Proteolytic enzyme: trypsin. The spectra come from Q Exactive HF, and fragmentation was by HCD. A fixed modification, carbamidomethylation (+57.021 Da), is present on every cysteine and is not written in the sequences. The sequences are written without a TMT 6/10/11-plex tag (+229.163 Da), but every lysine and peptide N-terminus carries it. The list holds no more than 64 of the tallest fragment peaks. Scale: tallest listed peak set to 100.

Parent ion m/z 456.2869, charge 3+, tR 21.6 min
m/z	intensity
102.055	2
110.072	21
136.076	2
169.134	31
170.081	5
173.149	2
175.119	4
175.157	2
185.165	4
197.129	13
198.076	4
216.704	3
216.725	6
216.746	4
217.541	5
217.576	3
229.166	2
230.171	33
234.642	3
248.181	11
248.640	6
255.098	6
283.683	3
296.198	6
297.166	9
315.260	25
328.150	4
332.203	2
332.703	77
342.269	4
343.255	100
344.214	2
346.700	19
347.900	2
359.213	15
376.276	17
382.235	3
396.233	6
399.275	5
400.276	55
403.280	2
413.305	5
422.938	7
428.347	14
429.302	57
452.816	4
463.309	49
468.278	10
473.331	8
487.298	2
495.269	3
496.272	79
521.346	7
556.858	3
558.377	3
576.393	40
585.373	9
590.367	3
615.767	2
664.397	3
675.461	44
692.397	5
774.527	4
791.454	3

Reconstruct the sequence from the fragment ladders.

Neutral precursor mass: 1365.839 Da, from m/z 456.2869 at charge 3+.

y ladder, read from the C-terminal end, beginning with water plus a proton (19.018):
y1 376.276: +357.258 = K(+229.16)
y2 463.309: +87.033 = S
y3 576.393: +113.084 = L/I
y4 675.461: +99.068 = V
y5 774.527: +99.066 = V
Gap from the last y ion to MH+: 592.32 = unidentified residues

b series, reading in from the N-terminus, initial value a proton (1.007):
b1 359.213: +358.206 = E with the terminal +229.16
b2 496.272: +137.059 = H
b4 692.397: +196.125 = tentatively P + V, order unknown
b5 791.454: +99.057 = V
Subtract the last b ion from the whole peptide (MH+, less water): 557.38 = unidentified residues

Given the precursor mass, the b ion at 496.272 and the y ion at 774.527 break bonds that are 97.05 apart: P

matched_peptide = EHPVVISK; calculated_mass = 1365.839 Da. Telling L from I takes more than these masses.

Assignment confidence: almost certain, 99%
Annotation: 102.055 immonium E, 110.072 immonium H, 230.171 cleaved tag, 248.640 b2 2+, 296.198 int. PVV, 297.166 b3 2+, 346.700 b4 2+, 359.213 b1, 376.276 y1, 396.233 b5 2+, 463.309 y2, 468.278 a2, 496.272 b2, 558.377 y3-H2O, 576.393 y3, 664.397 a4, 675.461 y4, 692.397 b4, 774.527 y5, 791.454 b5